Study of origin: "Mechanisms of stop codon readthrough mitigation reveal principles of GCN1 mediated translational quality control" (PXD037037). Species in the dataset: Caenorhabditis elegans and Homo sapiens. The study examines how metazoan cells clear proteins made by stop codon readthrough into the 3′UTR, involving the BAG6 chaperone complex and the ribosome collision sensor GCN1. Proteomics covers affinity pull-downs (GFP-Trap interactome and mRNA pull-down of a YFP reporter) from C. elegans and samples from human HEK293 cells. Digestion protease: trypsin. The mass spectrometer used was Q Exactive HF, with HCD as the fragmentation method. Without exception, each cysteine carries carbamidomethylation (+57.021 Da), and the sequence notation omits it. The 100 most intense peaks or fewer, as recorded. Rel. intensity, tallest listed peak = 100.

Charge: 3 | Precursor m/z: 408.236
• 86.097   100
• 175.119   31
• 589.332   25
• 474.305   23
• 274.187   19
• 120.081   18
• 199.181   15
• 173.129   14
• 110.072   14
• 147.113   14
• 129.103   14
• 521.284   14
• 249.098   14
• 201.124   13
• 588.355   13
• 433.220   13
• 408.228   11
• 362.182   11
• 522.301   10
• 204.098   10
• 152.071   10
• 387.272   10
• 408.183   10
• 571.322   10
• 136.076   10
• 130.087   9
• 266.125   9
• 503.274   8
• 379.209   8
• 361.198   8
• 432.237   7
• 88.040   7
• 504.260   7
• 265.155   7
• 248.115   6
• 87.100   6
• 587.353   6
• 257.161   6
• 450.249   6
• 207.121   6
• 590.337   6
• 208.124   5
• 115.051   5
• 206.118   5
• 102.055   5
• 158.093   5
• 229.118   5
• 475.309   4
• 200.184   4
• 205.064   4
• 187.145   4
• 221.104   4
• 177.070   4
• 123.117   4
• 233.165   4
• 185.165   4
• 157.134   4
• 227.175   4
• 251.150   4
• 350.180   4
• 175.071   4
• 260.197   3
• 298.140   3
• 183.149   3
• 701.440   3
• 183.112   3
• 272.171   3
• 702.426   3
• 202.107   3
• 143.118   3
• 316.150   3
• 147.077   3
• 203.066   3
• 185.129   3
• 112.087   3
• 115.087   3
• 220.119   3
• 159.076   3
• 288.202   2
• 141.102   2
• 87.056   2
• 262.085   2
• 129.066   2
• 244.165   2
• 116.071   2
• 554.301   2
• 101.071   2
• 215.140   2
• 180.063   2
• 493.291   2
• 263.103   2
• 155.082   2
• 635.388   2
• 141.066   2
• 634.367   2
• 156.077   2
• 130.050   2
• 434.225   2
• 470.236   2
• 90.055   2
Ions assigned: 86.097 (immonium L/I); 87.100 (immonium L/I M+1); 88.040 (immonium D); 101.071 (a1); 110.072 (immonium H); 112.087 (immonium R-NH3); 157.134 (internal LA-CO); 158.093 (y1-NH3); 173.129 (internal SL-CO); 175.071 (internal DS-CO); 175.119 (y1); 183.112 (internal SL-H2O); 185.129 (internal LA); 201.124 (internal SL); 203.066 (internal DS); 229.118 (internal LD); 248.115 (b2-H2O); 249.098 (b2-NH3); 251.150 (internal HL); 257.161 (y2-NH3); 266.125 (b2); 274.187 (y2); 298.140 (internal LDS-H2O); 316.150 (internal LDS); 361.198 (b3-H2O); 362.182 (b3-NH3); 379.209 (b3); 387.272 (y3); 432.237 (b4-H2O); 433.220 (b4-NH3); 434.225 (b4-NH3 M+1); 450.249 (b4); 474.305 (y4); 475.309 (y4 M+1); 493.291 (a5); 503.274 (b5-H2O); 504.260 (b5-NH3); 521.284 (b5); 571.322 (y5-H2O); 589.332 (y5); 590.337 (y5 M+1); 634.367 (b6)
Potential peptides:
- QHLAALDSLVR [very strong]
Modified residues: none; Molecular formula: C53H91N17O16; Monoisotopic mass: 1221.6830 Da; Cleavages seen: 9 of 10; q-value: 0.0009; From protein: Zygote defective protein 9 (zyg-9, G5EEM5); Organism: Caenorhabditis elegans; Order not fixed by the main ion series: Q1-H2